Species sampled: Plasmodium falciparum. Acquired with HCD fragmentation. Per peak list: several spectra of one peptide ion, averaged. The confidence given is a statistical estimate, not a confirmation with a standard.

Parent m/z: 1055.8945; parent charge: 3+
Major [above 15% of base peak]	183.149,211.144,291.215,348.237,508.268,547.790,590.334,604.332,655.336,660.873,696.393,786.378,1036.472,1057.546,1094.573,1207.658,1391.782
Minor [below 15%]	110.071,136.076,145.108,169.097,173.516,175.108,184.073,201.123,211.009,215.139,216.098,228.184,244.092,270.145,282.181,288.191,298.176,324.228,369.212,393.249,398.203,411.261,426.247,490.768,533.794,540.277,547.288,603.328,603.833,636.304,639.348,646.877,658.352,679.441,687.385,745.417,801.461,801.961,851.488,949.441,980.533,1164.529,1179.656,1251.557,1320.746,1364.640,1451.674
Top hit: [+144.1021]-YK[+144.1021]VGDENLIAPLISLSQSYMFC[+57.0215]GK[+144.1021] [firm]
Chemical formula: C135[13C]9H229N32[15N]3O40S2 | Matched intensity: 73% | Stretches of unproven order: Y1-V3, G4-D5, P11-L12
Annotation:
291.215: y_1+
348.237: y_2+
508.268: y_3+
655.336: y_4+
786.378: y_5+
949.441: y_6+
1036.472: y_7+
1164.529: y_8+
1251.557: y_9+
1364.640: y_10+
1451.674: y_11+
679.441: b_3+
851.488: b_5+
426.247: b_5++
980.533: b_6+
490.768: b_6++
1094.573: b_7+
547.790: b_7++
1207.658: b_8+
604.332: b_8++
1320.746: b_9+
660.873: b_9++
1391.782: b_10+
696.393: b_10++
801.461: b_12++
687.385: b_10-H2O++
1179.656: a_8+
169.097: int AP
183.149: int PL-CO
201.123: int IS
211.144: int PL
216.098: int SQ
244.092: int EN
282.181: int IAP
324.228: int PLI
411.261: int PLIS
136.076: immonium Y
145.108: whole tag
801.961: b_12++ M+1